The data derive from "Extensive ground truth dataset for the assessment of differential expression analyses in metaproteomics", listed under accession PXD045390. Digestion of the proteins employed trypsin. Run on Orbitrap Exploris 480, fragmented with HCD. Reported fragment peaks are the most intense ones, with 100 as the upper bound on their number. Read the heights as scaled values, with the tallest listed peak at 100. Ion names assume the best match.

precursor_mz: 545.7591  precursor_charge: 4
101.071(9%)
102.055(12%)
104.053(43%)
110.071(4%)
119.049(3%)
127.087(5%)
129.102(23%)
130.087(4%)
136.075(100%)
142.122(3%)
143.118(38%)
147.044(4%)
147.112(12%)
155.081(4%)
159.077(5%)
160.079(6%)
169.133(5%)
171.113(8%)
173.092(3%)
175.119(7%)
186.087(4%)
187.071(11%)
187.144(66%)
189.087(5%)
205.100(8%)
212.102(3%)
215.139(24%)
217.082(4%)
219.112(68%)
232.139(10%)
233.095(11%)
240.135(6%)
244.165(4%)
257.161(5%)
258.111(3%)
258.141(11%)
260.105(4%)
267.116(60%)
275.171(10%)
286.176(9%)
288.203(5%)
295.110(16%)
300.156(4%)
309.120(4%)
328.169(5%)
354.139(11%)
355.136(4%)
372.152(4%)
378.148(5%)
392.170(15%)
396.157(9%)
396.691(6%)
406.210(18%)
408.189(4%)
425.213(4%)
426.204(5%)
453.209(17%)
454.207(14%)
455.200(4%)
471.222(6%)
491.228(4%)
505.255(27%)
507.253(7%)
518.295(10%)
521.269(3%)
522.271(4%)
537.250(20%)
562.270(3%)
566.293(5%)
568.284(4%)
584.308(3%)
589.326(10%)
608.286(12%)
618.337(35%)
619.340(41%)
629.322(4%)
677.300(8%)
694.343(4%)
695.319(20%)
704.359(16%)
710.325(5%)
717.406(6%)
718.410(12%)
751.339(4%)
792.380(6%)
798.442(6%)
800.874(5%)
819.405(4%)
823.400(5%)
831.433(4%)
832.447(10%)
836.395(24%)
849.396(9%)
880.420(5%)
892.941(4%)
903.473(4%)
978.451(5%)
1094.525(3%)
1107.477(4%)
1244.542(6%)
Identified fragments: 147.11 [y1 +K], 275.17 [y2 +Q], 406.21 [y3 +M], 537.25 [y4 +M], 608.29 [y5 +A], 695.32 [y6 +S], 792.38 [y7 +P], 396.69 [y7++], 849.40 [y8 +G], 1107.48 [y10 +EE], 1244.54 [y11 +H], 751.34 [y13++ +EK], 800.87 [y14++ +V], 836.40 [y15++ +A], 892.94 [y16++ +I], 295.11 [b2 +YM], 396.16 [b3 +T], 129.10 [y1-H2O], 130.09 [y1-NH3], 257.16 [y2-H2O], 258.14 [y2-NH3], 677.30 [y6-H2O], 378.15 [b3-H2O], 491.23 [b4-H2O], 562.27 [b5-H2O], 267.12 [a2], 286.18 [internal TIA], 300.16 [internal AVE], 101.07 [imm. Q], 102.06 [imm. E], 104.05 [imm. M], 110.07 [imm. H], 136.08 [imm. Y]
What it could be:
- YMTIAVEKHEEGPSAMMQK (99%)
PTMs: none
Elemental formula: C93H150N24O30S3
Mass error: -1.8 ppm
Intensity explained: 42%
Bond coverage: 15 of 18
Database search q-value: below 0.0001
Order not fixed by the main ion series: Y1-M2, E7-K8
Further peaks fit a co-eluting peptide: EGANVLLC[Carbamidomethyl]GR, 2+, precursor 544.78. Ions: 175.12 [y1], 187.07 [b2], 232.14 [y2], 372.15 [b4], 392.17 [y3], 471.22 [b5], 505.26 [y4], 618.34 [y5], 717.41 [y6]